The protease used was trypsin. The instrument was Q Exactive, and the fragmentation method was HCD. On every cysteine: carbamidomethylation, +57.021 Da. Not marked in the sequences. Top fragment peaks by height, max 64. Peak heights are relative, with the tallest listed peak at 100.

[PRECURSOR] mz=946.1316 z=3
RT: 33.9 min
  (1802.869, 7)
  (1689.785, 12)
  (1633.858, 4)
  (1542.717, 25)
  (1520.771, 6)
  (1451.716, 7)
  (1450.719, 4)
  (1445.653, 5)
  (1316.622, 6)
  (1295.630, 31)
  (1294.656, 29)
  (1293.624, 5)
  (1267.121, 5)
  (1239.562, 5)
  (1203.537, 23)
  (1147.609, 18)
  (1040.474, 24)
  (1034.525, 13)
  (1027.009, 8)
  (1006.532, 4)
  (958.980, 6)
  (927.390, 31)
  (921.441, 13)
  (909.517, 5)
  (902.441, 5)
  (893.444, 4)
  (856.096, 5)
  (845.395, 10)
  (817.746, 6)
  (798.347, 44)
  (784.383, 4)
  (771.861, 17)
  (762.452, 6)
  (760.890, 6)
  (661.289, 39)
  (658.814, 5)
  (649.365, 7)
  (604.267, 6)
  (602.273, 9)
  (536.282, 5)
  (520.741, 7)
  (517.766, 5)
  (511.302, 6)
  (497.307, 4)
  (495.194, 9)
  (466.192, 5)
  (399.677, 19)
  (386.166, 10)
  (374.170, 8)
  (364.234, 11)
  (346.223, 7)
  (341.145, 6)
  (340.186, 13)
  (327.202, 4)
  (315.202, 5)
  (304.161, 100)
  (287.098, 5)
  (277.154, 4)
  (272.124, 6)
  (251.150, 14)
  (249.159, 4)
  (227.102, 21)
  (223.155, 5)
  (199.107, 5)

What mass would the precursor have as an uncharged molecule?
M = (m/z − 1.00728) × 3 = 2835.373 Da.

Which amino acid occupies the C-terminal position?
R, that is, arginine.

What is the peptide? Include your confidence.
VGDNPSTLHLIFPEIYLEHGNADER
Match confidence: confident, 99%

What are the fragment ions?
199.107 [PE-CO internal] | 223.155 [LH-CO internal] | 227.102 [PE internal] | 249.159 [IY-CO internal] | 251.150 [LH internal] | 272.124 [b(3)] | 277.154 [IY internal] | 287.098 [GDN internal] | 304.161 [y(2)] | 340.186 [PEI internal] | 364.234 [LHL internal] | 374.170 [FPE internal] | 386.166 [b(4)] | 399.677 [y(7)^2+] | 466.192 [b(5)-NH3] | 511.302 [HLIF internal] | 517.766 [b(10)^2+] | 520.741 [y(9)^2+] | 536.282 [PSTLH internal] | 602.273 [y(10)^2+] | 604.267 [y(5)] | 649.365 [PSTLHL internal] | 658.814 [y(11)^2+] | 661.289 [y(6)] | 760.890 [b(14)^2+] | 771.861 [y(13)^2+] | 784.383 [b(8)] | 798.347 [y(7)] | 845.395 [y(14)^2+] | 893.444 [a(9)] | 921.441 [b(9)] | 927.390 [y(8)] | 1006.532 [a(10)] | 1027.009 [y(17)^2+] | 1034.525 [b(10)] | 1040.474 [y(9)] | 1147.609 [b(11)] | 1203.537 [y(10)] | 1267.121 [b(23)^2+] | 1316.622 [y(11)] | 1445.653 [y(12)] | 1520.771 [b(14)] | 1542.717 [y(13)] | 1633.858 [b(15)] | 1689.785 [y(14)] | 1802.869 [y(15)]

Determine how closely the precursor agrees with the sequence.
That is an error of -3.5 ppm, since the calculated m/z is 946.1349.